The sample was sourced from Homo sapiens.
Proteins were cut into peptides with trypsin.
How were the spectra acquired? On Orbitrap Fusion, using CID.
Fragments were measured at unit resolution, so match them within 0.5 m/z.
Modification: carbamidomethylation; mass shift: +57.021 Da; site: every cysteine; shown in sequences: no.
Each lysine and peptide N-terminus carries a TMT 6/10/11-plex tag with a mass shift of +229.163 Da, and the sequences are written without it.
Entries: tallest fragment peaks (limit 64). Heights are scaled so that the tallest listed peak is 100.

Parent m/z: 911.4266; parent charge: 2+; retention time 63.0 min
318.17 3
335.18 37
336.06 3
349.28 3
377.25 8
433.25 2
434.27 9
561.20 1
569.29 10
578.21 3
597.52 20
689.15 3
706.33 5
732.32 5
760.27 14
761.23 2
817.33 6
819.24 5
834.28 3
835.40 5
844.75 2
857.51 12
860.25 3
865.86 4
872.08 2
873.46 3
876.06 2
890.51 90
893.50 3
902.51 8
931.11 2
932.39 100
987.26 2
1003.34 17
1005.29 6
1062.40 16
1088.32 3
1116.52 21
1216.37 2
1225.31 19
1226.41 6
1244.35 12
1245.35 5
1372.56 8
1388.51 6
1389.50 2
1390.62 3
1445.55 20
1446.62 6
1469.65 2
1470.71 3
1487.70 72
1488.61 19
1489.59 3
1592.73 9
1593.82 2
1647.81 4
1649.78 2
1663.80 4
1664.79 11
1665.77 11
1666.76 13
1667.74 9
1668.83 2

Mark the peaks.
- 318.17: y2-NH3
- 335.18: y2
- 349.28: a1
- 377.25: b1
- 434.27: b2
- 561.20: y4-NH3
- 569.29: a3
- 578.21: y4
- 597.52: b3
- 689.15: y5-NH3
- 706.33: y5
- 732.32: a4
- 760.27: b4
- 761.23: b4 isotope
- 817.33: b5
- 819.24: y6
- 873.46: y7-NH3
- 890.51: y7
- 902.51: precursor-H2O++
- 932.39: b6
- 987.26: y8-H2O
- 1003.34: b7
- 1005.29: y8
- 1062.40: y9
- 1116.52: b8
- 1225.31: y10
- 1244.35: b9
- 1245.35: b9 isotope
- 1372.56: b10
- 1388.51: y11
- 1389.50: y11 isotope
- 1445.55: y12
- 1446.62: y12 isotope
- 1469.65: b11-H2O
- 1470.71: b11-NH3
- 1487.70: b11
- 1488.61: b11 isotope
- 1647.81: b12

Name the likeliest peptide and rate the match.
FGYYGDALQQDCR (confidence 99%)